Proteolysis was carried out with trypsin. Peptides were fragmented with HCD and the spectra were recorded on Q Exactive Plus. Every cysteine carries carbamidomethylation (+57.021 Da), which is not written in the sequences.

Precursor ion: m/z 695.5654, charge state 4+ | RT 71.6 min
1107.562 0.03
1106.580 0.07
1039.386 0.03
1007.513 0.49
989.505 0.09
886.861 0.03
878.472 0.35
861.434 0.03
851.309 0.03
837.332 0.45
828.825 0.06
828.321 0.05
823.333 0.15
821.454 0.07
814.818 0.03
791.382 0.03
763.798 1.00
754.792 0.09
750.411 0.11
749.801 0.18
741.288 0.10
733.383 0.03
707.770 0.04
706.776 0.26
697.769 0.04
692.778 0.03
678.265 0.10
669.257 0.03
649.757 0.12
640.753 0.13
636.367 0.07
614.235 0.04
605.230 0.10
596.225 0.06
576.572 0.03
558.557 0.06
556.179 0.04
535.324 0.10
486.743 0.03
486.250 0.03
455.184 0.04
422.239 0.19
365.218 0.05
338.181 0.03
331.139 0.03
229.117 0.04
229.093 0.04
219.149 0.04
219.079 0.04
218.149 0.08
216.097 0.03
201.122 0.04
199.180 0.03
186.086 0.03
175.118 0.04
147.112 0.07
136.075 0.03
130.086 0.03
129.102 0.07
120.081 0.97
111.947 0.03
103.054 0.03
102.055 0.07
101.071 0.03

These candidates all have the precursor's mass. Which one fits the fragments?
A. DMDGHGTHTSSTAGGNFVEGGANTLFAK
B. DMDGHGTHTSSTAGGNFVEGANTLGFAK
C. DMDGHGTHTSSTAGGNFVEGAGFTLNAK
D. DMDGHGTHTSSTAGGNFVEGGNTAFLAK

B fits best. b and y ions matched to peaks: 18 for A, 22 for B, 18 for C and 17 for D.

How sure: 99%
Peak annotations: 147.112 y(1)+ +K, 218.149 y(2)+ +A, 365.218 y(3)+ +F, 422.239 y(4)+ +G, 535.324 y(5)+ +L, 636.367 y(6)+ +T, 750.411 y(7)+ +N, 821.454 y(8)+ +A, 878.472 y(9)+ +G, 1007.513 y(10)+ +E, 1106.580 y(11)+ +V, 556.179 b(5)+, 851.309 b(8)+ +GTH, 1039.386 b(10)+ +TS, 614.235 b(12)++ +ST, 649.757 b(13)++ +A, 678.265 b(14)++ +G, 706.776 b(15)++ +G, 763.798 b(16)++ +N, 837.332 b(17)++ +F, 558.557 b(17)+++, 886.861 b(18)++ +V, 129.102 y(1)-H2O+, 130.086 y(1)-NH3+, 201.122 y(2)-NH3+, 733.383 y(7)-NH3+, 989.505 y(10)-H2O+, 605.230 b(12)-H2O++, 640.753 b(13)-H2O++, 669.257 b(14)-H2O++, 697.769 b(15)-H2O++, 754.792 b(16)-H2O++, 828.321 b(17)-H2O++, 828.825 b(17)-NH3++, 219.079 a(2)+, 186.086 internal-AN, 216.097 internal-NT, 229.093 internal-GGN, 229.117 internal-VE, 102.055 imm E, 120.081 imm F